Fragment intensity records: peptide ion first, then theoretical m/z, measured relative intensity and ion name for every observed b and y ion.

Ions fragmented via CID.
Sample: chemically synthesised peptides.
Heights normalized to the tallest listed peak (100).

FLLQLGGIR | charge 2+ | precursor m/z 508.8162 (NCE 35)
(175.119,3) y1
(261.160,42) b2
(288.203,2) y2
(345.224,12) y3
(374.244,15) b3
(378.740,29) y7^2
(402.246,58) y4
(435.282,5) y8^2
(502.302,5) b4
(515.330,32) y5
(615.386,24) b5
(643.389,44) y6
(672.408,7) b6
(729.429,1) b7
(756.473,100) y7
(842.513,6) b8
(869.557,3) y8

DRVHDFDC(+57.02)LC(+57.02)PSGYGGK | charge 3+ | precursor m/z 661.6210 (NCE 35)
(204.134,1) y2
(241.124,3) y5^2
(254.635,3) b4^2
(261.156,8) y3
(272.135,4) b2
(312.148,13) b5^2
(333.166,12) y7^2
(371.204,5) b3
(385.683,12) b6^2
(413.182,26) y8^2
(424.219,9) y4
(443.196,41) b7^2
(469.724,5) y9^2
(481.241,17) y5
(508.263,17) b4
(523.211,53) b8^2
(549.739,11) y10^2
(568.273,18) y6
(579.753,92) b9^2
(607.252,7) y11^2
(623.290,34) b5
(665.325,12) y7
(680.787,4) y12^2
(708.295,3) b11^2
(738.300,3) y13^2
(751.811,7) b12^2
(770.358,8) b6
(780.322,5) b13^2
(806.830,7) y14^2
(825.356,100) y8
(856.364,3) y15^2
(861.854,9) b14^2
(885.385,17) b7
(890.364,5) b15^2
(918.875,4) b16^2
(938.440,21) y9
(1045.416,9) b8
(1098.471,12) y10
(1158.500,25) b9
(1213.498,5) y11
(1318.530,5) b10
(1360.566,3) y12

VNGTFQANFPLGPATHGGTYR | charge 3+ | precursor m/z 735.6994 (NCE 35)
(214.119,1) b2
(271.140,1) b3
(345.670,2) y6^2
(372.188,3) b4
(396.193,2) y7^2
(439.230,2) y3
(480.238,13) y9^2
(496.251,2) y4
(508.749,18) y10^2
(519.256,4) b5
(553.273,9) y5
(565.291,5) y11^2
(613.817,63) y12^2
(647.315,8) b6
(687.352,44) y13^2
(690.332,9) y6
(718.352,34) b7
(744.373,30) y14^2
(779.892,97) y15^2
(791.379,4) y7
(826.913,3) b16^2
(832.395,3) b8
(843.921,68) y16^2
(855.423,3) b17^2
(862.417,2) y8
(917.455,100) y17^2
(959.469,14) y9
(967.979,23) y18^2
(979.463,7) b9
(996.490,75) y19^2
(1016.491,10) y10
(1053.511,6) y20^2
(1129.575,1) y11
(1189.600,2) b11
(1226.628,7) y12
(1246.621,2) b12

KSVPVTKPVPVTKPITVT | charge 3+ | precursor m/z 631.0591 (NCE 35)
(216.134,2) b2
(219.134,2) y2
(315.203,9) b3
(370.737,1) b7^2
(380.234,1) y7^2
(412.255,3) b4
(419.263,10) b8^2
(468.797,17) b9^2
(478.295,35) y9^2
(511.324,7) b5
(517.324,3) b10^2
(527.829,3) y10^2
(530.318,6) y5
(566.858,5) b11^2
(576.355,11) y11^2
(612.372,22) b6
(617.382,5) b12^2
(658.413,4) y6
(681.429,11) b13^2
(690.927,4) y13^2
(729.956,19) b14^2
(740.466,23) b7
(759.461,14) y7
(786.498,6) b15^2
(788.987,100) y15^2
(837.022,19) b16^2
(837.519,13) b8
(838.521,22) y16^2
(858.529,4) y8
(882.037,76) y17^2
(886.556,36) b17^2
(936.588,32) b9
(955.582,46) y9
(1054.651,2) y10
(1132.709,4) b11
(1151.703,10) y11
(1233.757,1) b12

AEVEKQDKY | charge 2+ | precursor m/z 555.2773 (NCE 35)
(182.081,9) y1
(201.087,32) b2
(300.155,13) b3
(310.176,13) y2
(405.703,4) y6^2
(425.203,4) y3
(429.198,23) b4
(455.237,100) y7^2
(464.740,23) b8^2
(519.759,15) y8^2
(681.357,19) y5
(800.378,42) b7
(810.399,30) y6
(909.468,23) y7
(928.473,17) b8

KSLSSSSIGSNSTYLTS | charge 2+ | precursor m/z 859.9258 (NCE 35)
(320.182,7) y3
(329.218,2) b3
(416.250,2) b4
(467.746,1) b10^2
(483.245,4) y4
(503.282,2) b5
(584.293,2) y5
(590.314,8) b6
(671.325,6) y6
(677.346,17) b7
(700.339,8) b14^2
(756.881,41) b15^2
(785.368,12) y7
(790.430,80) b8
(807.404,100) b16^2
(847.452,8) b9
(872.400,3) y8
(929.421,43) y9
(934.484,13) b10
(1042.505,13) y10
(1048.527,15) b11
(1129.537,9) y11
(1135.559,6) b12
(1216.569,4) y12
(1236.607,17) b13
(1303.601,3) y13
(1390.633,5) y14
(1399.670,37) b14
(1503.717,2) y15
(1512.754,19) b15

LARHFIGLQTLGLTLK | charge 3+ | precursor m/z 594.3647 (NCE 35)
(185.128,2) b2
(239.648,2) b4^2
(260.197,6) y2
(266.179,2) y5^2
(313.182,18) b5^2
(322.721,2) y6^2
(341.230,7) b3
(361.245,12) y3
(369.724,49) b6^2
(373.245,3) y7^2
(398.235,29) b7^2
(437.274,9) y8^2
(454.777,100) b8^2
(474.329,10) y4
(478.288,16) b4
(493.816,9) y9^2
(518.806,86) b9^2
(522.327,18) y10^2
(531.350,65) y5
(569.330,67) b10^2
(578.869,24) y11^2
(625.357,46) b5
(644.434,43) y6
(652.403,13) y12^2
(654.383,26) b12^2
(710.925,22) b13^2
(720.932,11) y13^2
(738.441,25) b6
(745.482,80) y7
(761.449,27) b14^2
(795.462,22) b7
(798.983,12) y14^2
(817.991,22) b15^2
(834.501,18) y15^2
(873.540,46) y8
(908.547,22) b8
(986.624,5) y9
(1036.605,3) b9
(1043.646,37) y10
(1156.730,2) y11

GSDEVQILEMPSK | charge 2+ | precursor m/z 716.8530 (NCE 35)
(234.145,3) y2
(260.088,2) b3
(331.198,63) y3
(389.130,6) b4
(462.238,90) y4
(488.199,24) b5
(522.792,2) y9^2
(587.313,3) y10^2
(591.281,75) y5
(616.257,16) b6
(644.826,5) y11^2
(688.342,3) y12^2
(704.365,86) y6
(729.341,27) b7
(817.449,43) y7
(842.425,53) b8
(945.507,83) y8
(971.468,87) b9
(1044.576,22) y9
(1102.509,100) b10
(1173.618,4) y10
(1199.561,3) b11
(1286.593,6) b12
(1288.645,1) y11

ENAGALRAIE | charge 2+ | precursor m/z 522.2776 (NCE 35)
(148.060,6) y1
(244.093,12) b2
(261.145,19) y2
(301.187,1) y5^2
(315.130,9) b3
(332.182,10) y3
(336.706,3) y6^2
(356.690,6) b7^2
(365.216,6) y7^2
(372.151,10) b4
(392.209,18) b8^2
(400.735,18) y8^2
(443.188,22) b5
(448.751,93) b9^2
(457.756,43) y9^2
(488.283,51) y4
(556.273,12) b6
(601.367,100) y5
(672.404,22) y6
(712.374,13) b7
(729.425,37) y7
(783.411,24) b8
(800.462,30) y8
(896.495,51) b9
(914.505,7) y9

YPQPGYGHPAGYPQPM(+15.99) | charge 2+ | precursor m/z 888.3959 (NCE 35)
(263.106,35) y2
(389.182,10) b3
(391.165,2) y3
(488.217,43) y4
(543.256,3) b5
(563.259,1) b11^2
(644.791,2) b12^2
(651.281,8) y5
(694.309,17) y13^2
(706.320,4) b6
(708.302,4) y6
(757.347,35) b14^2
(758.338,19) y14^2
(763.341,7) b7
(779.339,5) y7
(806.864,18) y15^2
(876.392,29) y8
(900.400,26) b8
(997.453,4) b9
(1013.451,7) y9
(1068.490,15) b10
(1070.472,14) y10
(1125.511,16) b11
(1233.536,1) y11
(1288.575,100) b12
(1290.557,28) y12
(1385.627,4) b13
(1387.610,40) y13
(1513.686,90) b14
(1515.669,34) y14